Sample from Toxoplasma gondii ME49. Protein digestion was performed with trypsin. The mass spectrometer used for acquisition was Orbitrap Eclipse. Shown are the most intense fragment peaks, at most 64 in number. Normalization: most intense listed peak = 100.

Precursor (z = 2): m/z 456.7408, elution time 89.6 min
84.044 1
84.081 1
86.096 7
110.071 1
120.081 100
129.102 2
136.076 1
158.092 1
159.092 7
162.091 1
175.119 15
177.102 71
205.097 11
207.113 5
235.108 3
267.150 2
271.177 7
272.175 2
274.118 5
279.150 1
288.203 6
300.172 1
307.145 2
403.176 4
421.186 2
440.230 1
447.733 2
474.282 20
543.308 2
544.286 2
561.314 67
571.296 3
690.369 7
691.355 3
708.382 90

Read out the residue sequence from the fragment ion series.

The precursor ion (m/z 456.7408, charge 2+) has a neutral mass of 911.467 Da.

The y ions, taken from the C-terminus, build up from water plus a proton (19.018):
y1 175.119: +156.101 = R
y2 288.203: +113.084 = L/I
y3 474.282: +186.079 = W
y4 561.314: +87.032 = S
y5 708.382: +147.068 = F
Whole peptide (MH+) minus the last y ion: 204.09 = perhaps F + G (order unknown)

Together the steps give <gap 204.09>FSWLR, with each open stretch written as its mass. Each L may be isoleucine.

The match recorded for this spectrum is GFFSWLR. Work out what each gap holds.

The gap of 204.09 is GF, calculated 204.090.
The whole peptide comes to 911.465 Da, against 911.467 measured.

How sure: 0.99
Identified fragments:
175.119 → y1
288.203 → y2
474.282 → y3
561.314 → y4
708.382 → y5
205.097 → b2
158.092 → y1-NH3
271.177 → y2-NH3
543.308 → y4-H2O
544.286 → y4-NH3
690.369 → y5-H2O
691.355 → y5-NH3
421.186 → b4-H2O
177.102 → a2
447.733 → precursor-H2O++
207.113 → int FS-CO
235.108 → int FS
272.175 → int WL-CO
274.118 → int SW
300.172 → int WL
86.096 → imm. L/I
120.081 → imm. F
159.092 → imm. W